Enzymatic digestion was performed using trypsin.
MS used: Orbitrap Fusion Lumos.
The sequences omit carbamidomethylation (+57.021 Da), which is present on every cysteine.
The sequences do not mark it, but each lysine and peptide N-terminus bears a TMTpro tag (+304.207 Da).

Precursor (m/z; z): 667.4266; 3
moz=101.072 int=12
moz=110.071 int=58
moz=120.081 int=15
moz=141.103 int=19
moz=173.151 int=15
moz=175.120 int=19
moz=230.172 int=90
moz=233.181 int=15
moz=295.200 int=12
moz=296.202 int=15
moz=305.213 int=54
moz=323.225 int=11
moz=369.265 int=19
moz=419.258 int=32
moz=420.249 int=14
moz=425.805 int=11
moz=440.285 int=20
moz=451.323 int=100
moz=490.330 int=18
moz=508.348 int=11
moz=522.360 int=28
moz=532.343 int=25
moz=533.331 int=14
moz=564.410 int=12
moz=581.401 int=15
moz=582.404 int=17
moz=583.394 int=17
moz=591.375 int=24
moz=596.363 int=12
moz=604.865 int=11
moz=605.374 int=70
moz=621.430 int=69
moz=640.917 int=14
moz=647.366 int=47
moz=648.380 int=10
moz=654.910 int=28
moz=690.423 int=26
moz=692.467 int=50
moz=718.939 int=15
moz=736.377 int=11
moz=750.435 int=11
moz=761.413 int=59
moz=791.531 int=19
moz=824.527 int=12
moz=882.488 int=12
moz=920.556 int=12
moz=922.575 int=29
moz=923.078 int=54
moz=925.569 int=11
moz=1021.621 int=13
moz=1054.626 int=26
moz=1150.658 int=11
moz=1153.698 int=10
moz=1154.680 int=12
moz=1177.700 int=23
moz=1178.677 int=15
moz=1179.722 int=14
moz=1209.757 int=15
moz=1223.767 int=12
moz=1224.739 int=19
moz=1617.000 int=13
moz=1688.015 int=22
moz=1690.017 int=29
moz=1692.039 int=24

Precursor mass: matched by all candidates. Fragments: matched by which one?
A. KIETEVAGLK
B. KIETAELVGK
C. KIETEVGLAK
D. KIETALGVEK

A
The b and y ion matches total 15 for A, 8 for B, 13 for C and 7 for D.

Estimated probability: 0.99
Interpreted peaks: 451.32 = y1, 605.37 = b5^2, 621.43 = y3, 692.47 = y4, 654.91 = b6^2, 690.42 = b7^2, 532.34 = b4-17^2, 369.27 = b1^2, 791.53 = y5, 490.33 = b3^2, 1209.76 = b5, 718.94 = b8^2, 1021.62 = y7, 564.41 = y2, 596.36 = b5-18^2, 1150.66 = y8, 425.81 = b2^2